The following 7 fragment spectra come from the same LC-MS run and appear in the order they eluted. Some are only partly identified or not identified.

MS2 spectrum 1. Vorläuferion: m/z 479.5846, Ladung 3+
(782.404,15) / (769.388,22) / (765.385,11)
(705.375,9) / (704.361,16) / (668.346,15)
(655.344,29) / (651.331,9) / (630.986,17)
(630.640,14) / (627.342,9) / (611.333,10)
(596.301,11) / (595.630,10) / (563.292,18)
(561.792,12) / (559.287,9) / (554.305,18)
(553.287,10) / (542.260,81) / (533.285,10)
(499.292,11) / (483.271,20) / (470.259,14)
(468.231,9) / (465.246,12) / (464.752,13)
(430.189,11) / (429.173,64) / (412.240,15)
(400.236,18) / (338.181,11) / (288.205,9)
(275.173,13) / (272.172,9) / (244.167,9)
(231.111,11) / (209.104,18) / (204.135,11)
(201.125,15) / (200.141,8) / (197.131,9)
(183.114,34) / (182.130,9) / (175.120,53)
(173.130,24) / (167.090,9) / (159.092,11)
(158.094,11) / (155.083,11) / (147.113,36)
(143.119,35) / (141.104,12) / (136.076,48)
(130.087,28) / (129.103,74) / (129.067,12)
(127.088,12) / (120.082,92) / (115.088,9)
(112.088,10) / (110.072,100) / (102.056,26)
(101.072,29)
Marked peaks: 147.113 y1, 204.135 y2, 275.173 y3, 483.271 y5, 554.305 y6, 668.346 y7, 782.404 y8, 429.173 b3, 542.260 b4, 655.344 b5, 769.388 b6, 129.103 y1-H2O, 130.087 y1-NH3, 651.331 y7-NH3, 102.056 imm E, 110.072 imm H, 112.088 imm R-NH3
Call: (+27.99)-REDLLNNAAHAGK
Assignment confidence: high
Other possibilities: n/a
Mods: formylation on the N-terminus | Explained intensity: 42%

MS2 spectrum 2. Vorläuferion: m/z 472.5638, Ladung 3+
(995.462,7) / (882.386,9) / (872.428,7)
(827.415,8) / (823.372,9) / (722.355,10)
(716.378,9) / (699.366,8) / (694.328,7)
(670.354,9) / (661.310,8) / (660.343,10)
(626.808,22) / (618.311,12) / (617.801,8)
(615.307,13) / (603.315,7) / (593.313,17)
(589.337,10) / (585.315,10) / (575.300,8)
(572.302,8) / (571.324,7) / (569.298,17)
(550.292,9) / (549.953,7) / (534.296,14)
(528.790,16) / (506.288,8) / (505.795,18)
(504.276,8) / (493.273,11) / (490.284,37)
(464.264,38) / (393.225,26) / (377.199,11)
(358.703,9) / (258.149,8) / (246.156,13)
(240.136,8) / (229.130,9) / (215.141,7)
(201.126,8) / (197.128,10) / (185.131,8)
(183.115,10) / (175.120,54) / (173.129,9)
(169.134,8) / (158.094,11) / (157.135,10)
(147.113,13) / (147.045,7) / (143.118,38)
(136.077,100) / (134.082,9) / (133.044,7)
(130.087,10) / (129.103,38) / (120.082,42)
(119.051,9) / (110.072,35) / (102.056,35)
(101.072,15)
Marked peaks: 175.120 y1, 246.156 y2, 393.225 y3, 464.264 y4, 593.313 y5, 722.355 y6, 882.386 y7, 995.462 y8, 569.298 y9 2+, 626.808 y10 2+, 534.296 b4, 694.328 b5, 823.372 b6, 158.094 y1-NH3, 229.130 y2-NH3, 575.300 y5-H2O, 617.801 y10-H2O 2+, 258.149 int. DK(+14.02), 102.056 imm E, 120.082 imm F, 133.044 imm C(cam), 136.077 imm Y
Call: YDK(+14.02)IC(+57.02)EEAFAR
Assignment confidence: high
Other possibilities: n/a
Mods: methylation on K3 and carbamidomethylation on C5 | Explained intensity: 48%

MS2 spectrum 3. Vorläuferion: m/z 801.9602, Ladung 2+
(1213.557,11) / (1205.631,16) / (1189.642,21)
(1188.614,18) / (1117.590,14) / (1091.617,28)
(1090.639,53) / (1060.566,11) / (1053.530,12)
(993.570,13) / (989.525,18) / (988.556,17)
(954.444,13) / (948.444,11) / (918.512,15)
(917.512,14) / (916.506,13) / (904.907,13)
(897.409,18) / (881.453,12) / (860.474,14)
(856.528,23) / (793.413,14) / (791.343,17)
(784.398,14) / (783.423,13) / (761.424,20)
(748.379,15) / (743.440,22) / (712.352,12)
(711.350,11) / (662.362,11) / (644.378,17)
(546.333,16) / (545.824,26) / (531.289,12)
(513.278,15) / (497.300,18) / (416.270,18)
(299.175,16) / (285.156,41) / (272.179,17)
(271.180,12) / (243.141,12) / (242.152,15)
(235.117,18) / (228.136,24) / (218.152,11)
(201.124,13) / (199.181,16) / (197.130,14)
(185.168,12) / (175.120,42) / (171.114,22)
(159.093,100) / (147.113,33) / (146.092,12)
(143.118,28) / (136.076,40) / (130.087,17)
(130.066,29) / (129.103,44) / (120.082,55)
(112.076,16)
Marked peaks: 175.120 y1, 531.289 y4, 644.378 y5, 743.440 y6, 856.528 y7, 993.570 y8, 497.300 y8 2+, 1090.639 y9, 545.824 y9 2+, 285.156 b3, 860.474 b8, 271.180 y2-NH3, 513.278 y4-H2O, 1188.614 y10-NH3
Call: AGK(+27.99)LDPHLVLDQLR
Assignment confidence: moderate
Other possibilities: (+27.99)-AGKLDPHLVLDQLR [very low]
Too few site-determining ions to place the modification firmly.

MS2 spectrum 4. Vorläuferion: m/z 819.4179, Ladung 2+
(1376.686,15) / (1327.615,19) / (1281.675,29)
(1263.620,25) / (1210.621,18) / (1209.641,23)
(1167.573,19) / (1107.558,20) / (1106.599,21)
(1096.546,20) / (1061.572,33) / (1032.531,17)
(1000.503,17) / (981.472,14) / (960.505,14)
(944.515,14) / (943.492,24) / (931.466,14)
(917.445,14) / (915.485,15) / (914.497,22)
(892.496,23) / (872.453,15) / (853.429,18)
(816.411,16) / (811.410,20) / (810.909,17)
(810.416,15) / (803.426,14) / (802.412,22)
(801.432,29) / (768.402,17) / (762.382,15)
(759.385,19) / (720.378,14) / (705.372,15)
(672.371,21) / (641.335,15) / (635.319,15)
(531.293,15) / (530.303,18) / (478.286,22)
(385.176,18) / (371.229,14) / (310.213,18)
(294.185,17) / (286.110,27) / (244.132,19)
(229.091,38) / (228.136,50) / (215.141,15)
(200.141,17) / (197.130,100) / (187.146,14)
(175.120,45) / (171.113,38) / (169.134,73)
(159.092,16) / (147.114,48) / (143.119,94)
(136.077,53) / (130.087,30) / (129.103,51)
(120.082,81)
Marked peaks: 147.114 y1, 294.185 y2, 672.371 y5, 801.432 y6, 914.497 y7, 1061.572 y8, 531.293 y8 2+, 1281.675 y10, 641.335 y10 2+, 705.372 y12 2+, 762.382 y13 2+, 229.091 b2, 286.110 b3, 129.103 y1-H2O, 130.087 y1-NH3, 1327.615 b12-NH3, 810.416 parent-H2O 2+, 810.909 parent-NH3 2+, 120.082 imm F, 136.077 imm Y, 811.410 parent-NH3 2+ iso1
Call: NNGAGYFLEH(+57.02)LAFK
Assignment confidence: moderate
Other possibilities: n/a

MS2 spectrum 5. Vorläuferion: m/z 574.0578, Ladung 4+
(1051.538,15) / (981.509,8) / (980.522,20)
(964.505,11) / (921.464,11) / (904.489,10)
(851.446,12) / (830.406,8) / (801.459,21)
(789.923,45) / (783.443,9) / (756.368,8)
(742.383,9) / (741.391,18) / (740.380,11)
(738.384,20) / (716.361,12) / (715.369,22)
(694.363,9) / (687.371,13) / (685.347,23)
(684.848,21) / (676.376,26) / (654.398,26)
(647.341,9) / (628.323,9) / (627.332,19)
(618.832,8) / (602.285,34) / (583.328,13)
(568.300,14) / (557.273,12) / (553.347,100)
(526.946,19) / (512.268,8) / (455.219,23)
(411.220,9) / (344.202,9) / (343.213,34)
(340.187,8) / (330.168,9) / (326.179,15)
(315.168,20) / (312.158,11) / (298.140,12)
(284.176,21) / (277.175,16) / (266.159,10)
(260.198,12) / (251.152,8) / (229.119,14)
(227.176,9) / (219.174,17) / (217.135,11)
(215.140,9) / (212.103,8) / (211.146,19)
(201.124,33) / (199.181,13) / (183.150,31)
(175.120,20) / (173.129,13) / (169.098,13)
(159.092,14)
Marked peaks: 284.176 y2, 583.328 y4, 627.332 y10 2+, 684.848 y11 2+, 741.391 y12 2+, 789.923 y13 2+, 526.946 y13 3+, 602.285 b5, 715.369 b6, 716.361 b18 3+, 266.159 y2-H2O, 694.363 y5-NH3, 964.505 y8-H2O, 618.832 y10-NH3 2+, 647.341 b11-H2O 2+, 217.135 a2, 687.371 a6, 340.187 int. PLE, 568.300 int. PLEDI, 159.092 imm W, 685.347 y11 2+ iso1
Call: FPLEDIPLDEK(+14.02)EAAQWLHK
Assignment confidence: very low
Other possibilities: FPLEDIPLDE(+14.02)KEAAQWLHK [very low]
Too few site-determining ions to place the modification firmly.

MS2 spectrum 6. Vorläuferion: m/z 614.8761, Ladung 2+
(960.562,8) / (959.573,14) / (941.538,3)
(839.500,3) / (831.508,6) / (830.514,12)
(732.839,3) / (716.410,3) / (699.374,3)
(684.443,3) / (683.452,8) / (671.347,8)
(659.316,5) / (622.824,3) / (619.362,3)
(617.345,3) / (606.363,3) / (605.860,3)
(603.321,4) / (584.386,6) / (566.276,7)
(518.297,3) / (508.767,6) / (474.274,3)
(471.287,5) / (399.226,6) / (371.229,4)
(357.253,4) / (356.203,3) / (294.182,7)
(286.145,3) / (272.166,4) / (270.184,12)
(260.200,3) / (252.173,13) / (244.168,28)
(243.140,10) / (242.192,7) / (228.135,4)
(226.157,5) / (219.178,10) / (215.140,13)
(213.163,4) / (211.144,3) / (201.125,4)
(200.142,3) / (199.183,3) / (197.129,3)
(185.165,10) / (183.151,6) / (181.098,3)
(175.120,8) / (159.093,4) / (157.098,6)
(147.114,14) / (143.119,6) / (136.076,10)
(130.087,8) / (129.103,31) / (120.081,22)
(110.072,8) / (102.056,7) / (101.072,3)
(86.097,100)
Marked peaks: 147.114 y1, 244.168 y2, 357.253 y3, 471.287 y4, 584.386 y5, 683.452 y6, 830.514 y7, 959.573 y8, 270.184 b2, 399.226 b3, 130.087 y1-NH3, 226.157 y2-H2O, 941.538 y8-H2O, 252.173 b2-H2O, 129.103 a1, 242.192 a2, 371.229 a3, 605.860 parent-H2O 2+, 606.363 parent-NH3 2+, 183.151 int. LP-CO, 185.165 int. VL-CO, 200.142 int. LN-CO, 211.144 int. LP, 213.163 int. VL, 228.135 int. LN, 474.274 int. FVLN, 86.097 imm L/I, 102.056 imm E, 120.081 imm F
Call: K(+27.99)IEFVLNLPK
Assignment confidence: moderate
Other possibilities: (+27.99)-KIEFVLNLPK [very low]
Too few site-determining ions to place the modification firmly.

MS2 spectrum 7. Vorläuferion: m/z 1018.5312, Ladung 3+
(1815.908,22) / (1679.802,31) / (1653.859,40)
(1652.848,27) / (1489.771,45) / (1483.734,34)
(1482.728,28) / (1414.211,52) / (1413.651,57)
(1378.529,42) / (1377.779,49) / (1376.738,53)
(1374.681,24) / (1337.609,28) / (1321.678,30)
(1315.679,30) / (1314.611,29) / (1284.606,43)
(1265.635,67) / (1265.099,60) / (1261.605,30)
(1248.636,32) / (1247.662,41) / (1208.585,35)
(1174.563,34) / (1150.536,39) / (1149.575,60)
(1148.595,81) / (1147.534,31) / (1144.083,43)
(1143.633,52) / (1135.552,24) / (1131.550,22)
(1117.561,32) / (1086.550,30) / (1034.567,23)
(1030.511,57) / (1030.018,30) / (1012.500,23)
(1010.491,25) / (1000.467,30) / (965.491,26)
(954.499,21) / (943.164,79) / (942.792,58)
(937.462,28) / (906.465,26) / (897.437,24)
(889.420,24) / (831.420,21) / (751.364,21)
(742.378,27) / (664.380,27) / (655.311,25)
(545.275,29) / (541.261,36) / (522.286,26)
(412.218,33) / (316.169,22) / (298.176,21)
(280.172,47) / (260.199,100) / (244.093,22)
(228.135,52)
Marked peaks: 260.199 y2, 522.286 y4, 1376.738 y11, 965.491 y15 2+, 1030.018 y16 2+, 1086.550 y17 2+, 228.135 b2, 751.364 b7-NH3, 1012.500 parent-H2O 3+, 1030.511 y16 2+ iso1
Call: NIPTVNENLENYYLEVNQLEK(+14.02)FDIK
Assignment confidence: very low
Other possibilities: NIPTVNENLENYYLEVNQLE(+14.02)KFDIK [very low]
Too few site-determining ions to place the modification firmly.

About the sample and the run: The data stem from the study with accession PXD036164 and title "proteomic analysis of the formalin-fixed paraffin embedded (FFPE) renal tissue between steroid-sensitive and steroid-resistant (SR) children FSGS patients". Organism of origin: Homo sapiens. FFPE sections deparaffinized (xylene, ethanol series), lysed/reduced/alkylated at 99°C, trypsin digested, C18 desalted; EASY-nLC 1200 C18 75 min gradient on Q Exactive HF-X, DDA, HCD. Proteolysis was carried out with trypsin. Fragmentation: HCD.